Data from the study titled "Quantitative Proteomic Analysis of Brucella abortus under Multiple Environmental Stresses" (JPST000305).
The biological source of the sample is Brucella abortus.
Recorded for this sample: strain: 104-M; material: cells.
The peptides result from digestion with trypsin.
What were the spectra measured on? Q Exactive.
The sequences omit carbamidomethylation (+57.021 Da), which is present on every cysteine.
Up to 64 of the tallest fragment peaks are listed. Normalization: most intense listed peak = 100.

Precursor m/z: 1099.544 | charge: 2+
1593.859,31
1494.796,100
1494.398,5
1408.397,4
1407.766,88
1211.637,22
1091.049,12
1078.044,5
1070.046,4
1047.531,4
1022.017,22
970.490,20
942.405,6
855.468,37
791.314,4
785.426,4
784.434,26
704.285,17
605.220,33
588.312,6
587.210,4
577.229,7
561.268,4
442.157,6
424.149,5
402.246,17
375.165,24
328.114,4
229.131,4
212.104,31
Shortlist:
  DDPNYVSPVLQDAPVADNIR (prob. 99%)
Modified residues: none | Chemical formula: C95H148N26O34 | Theoretical neutral mass: 2197.0651 Da | Intensity explained: 87% | Bonds covered: 11 of 19 | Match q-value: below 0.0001 | Protein: Lipoprotein (BruAb2_0198, Q579P2) | Residues: 111-130 | Species: Brucella abortus | Order not shown by the fragments: D1-P3, P8-V9, L10-Q11, P14-V15, A16-D17, N18-R20
Peak identities:
- y(3)+ +NIR, 402.246
- y(5)+ +AD, 588.312
- y(7)+ +PV, 784.434
- y(8)+ +A, 855.468
- y(9)+ +D, 970.490
- y(11)+ +LQ, 1211.637
- y(13)+ +PV, 1407.766
- y(14)+ +S, 1494.796
- y(15)+ +V, 1593.859
- b(3)+ +DDP, 328.114
- b(4)+ +N, 442.157
- b(5)+ +Y, 605.220
- b(6)+ +V, 704.285
- b(7)+ +S, 791.314
- b(4)-H2O+, 424.149
- b(5)-H2O+, 587.210
- a(5)+, 577.229
- internal PN, 212.104
- internal PNY, 375.165
- internal PNYVS, 561.268